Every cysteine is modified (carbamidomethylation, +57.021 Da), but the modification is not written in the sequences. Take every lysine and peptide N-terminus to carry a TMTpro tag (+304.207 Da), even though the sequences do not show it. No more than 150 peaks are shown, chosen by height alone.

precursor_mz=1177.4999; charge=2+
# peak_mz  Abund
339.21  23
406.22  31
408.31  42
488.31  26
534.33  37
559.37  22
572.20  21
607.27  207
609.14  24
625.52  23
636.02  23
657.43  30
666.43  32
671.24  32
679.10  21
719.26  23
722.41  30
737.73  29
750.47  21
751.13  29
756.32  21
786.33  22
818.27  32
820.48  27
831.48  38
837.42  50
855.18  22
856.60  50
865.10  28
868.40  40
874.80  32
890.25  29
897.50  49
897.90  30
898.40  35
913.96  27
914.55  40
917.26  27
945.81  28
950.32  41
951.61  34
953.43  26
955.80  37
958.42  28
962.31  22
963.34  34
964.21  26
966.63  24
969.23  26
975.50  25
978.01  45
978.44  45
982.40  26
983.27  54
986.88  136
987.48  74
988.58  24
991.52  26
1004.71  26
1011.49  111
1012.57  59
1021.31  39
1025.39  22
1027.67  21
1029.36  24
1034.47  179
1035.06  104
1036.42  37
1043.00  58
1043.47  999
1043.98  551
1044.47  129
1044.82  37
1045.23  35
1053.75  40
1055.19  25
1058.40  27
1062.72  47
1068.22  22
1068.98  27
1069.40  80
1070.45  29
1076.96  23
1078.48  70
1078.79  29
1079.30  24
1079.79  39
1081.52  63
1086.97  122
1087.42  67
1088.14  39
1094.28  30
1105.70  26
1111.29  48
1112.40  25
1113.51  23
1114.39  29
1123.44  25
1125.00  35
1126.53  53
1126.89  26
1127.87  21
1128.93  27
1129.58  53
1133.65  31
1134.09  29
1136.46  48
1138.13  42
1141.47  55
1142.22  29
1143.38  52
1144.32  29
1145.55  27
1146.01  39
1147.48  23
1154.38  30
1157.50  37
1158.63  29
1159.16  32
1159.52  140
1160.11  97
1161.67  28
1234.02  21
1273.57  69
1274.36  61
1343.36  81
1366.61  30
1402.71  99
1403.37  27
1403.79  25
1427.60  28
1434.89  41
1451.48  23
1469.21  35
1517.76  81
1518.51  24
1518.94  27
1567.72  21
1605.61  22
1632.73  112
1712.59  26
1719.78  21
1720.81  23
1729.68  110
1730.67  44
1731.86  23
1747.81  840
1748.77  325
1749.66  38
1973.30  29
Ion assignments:
* 607.27 = y(5)
* 837.42 = y(7)
* 1081.52 = y(9)
* 1343.36 = y(11)
* 406.22 = b(1)
* 534.33 = b(2)
* 750.47 = b(4)
* 897.50 = b(5)
* 1011.49 = b(6)
* 1126.53 = b(7)
* 1273.57 = b(8)
* 1402.71 = b(9)
* 1517.76 = b(10)
* 1632.73 = b(11)
* 1747.81 = b(12)
* 1729.68 = b(12)-H2O
* 1012.57 = b(6) 13C
* 1748.77 = b(12) 13C
Candidates:
- TQTDFNDM[Oxidation]EDDDPQISY [99%]
Mods: oxidation on M8
Elemental formula: C92[13C]7H145N21[15N]2O41S
Calculated mass: 2352.9865 Da
Bond coverage: 11 of 16
Observed mass: 2352.985 Da
Termini: one end was not made by the enzyme

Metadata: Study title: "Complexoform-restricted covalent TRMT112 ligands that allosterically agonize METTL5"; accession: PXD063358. The biological material was derived from Homo sapiens. Sample details: strain: Ramos; material: cells; extract: streptavidin enrichment of probe-labelled proteins (protein-directed ABPP); method: TMT multiplex, MS3, Orbitrap; multiplexed conditions: DMSO or competitors FWG-1A, FWG-1B, FWG-2A, FWG-2B (50 µM, 3 h) followed by alkyne probes FWG-3A, FWG-3B, FWG-4A, FWG-4B (10 µM, 1 h); fraction: 02. Cleavage enzyme: trypsin. Fragmentation | CID. The fragment scans are low resolution (about ±0.5 m/z).